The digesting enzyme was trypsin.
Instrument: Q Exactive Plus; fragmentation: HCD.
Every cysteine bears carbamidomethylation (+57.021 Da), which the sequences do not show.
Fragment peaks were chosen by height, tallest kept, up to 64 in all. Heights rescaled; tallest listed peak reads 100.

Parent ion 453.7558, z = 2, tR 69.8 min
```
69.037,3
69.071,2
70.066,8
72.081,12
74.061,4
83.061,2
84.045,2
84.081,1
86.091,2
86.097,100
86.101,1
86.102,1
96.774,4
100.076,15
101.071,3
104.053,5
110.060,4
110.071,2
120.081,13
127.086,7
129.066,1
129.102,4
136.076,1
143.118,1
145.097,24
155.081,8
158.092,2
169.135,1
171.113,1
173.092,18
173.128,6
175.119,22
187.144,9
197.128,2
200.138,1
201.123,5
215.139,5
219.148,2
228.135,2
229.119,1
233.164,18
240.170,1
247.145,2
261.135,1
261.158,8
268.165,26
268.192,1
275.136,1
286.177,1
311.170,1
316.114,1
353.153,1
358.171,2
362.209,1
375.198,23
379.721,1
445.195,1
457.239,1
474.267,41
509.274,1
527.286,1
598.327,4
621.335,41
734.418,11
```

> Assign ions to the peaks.
72.081 V immonium | 74.061 T immonium | 84.045 E-H2O immonium | 86.097 L/I immonium | 120.081 F immonium | 143.118 internal VA-CO | 145.097 a2 | 155.081 b2-H2O | 158.092 y1-NH3 | 171.113 internal VA | 173.092 b2 | 175.119 y1 | 187.144 internal TL-CO | 197.128 internal TL-H2O | 215.139 internal TL | 219.148 internal FV-CO | 233.164 internal LF-CO | 247.145 internal FV | 261.158 internal LF | 268.165 b3-H2O | 286.177 b3 | 311.170 y5²⁺ | 358.171 y3-NH3 | 362.209 internal TLF | 375.198 y3 | 457.239 y4-NH3 | 474.267 y4 | 621.335 y5 | 734.418 y6

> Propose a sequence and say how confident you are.
ATLFVAER
Confidence: 0.99

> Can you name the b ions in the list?
b2 and b3.